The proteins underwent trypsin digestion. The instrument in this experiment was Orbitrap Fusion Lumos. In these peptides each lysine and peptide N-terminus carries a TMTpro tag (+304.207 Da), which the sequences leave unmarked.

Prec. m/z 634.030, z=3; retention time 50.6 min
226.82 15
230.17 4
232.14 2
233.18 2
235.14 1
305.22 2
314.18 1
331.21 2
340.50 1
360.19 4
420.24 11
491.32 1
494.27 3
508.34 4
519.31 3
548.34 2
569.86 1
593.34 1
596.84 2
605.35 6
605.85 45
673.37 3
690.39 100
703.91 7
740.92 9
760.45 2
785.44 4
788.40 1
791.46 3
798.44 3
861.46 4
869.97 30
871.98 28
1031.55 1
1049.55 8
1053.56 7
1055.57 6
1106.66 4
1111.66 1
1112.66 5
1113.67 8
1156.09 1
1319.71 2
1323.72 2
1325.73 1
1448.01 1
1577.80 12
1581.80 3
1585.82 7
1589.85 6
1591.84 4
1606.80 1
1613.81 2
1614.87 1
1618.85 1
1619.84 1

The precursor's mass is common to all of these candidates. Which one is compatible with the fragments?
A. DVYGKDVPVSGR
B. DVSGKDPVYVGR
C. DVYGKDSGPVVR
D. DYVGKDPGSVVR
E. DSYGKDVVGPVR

Option B. The counts of b and y ions that match are 5 for A, 12 for B, 3 for C, 2 for D and 2 for E.

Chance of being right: 99%
Ion assignments: 232.14: y2 | 305.22: whole tag | 314.18: y3-NH3 | 331.21: y3 | 360.19: internal-PVY | 420.24: b1 | 491.32: a2 | 494.27: y4 | 519.31: b2 | 548.34: b5++ | 593.34: y5 | 596.84: b6-H2O++ | 605.85: b6++ | 673.37: y6-NH3 | 690.39: y6 | 703.91: b8++ | 740.92: y11++ | 785.44: b9++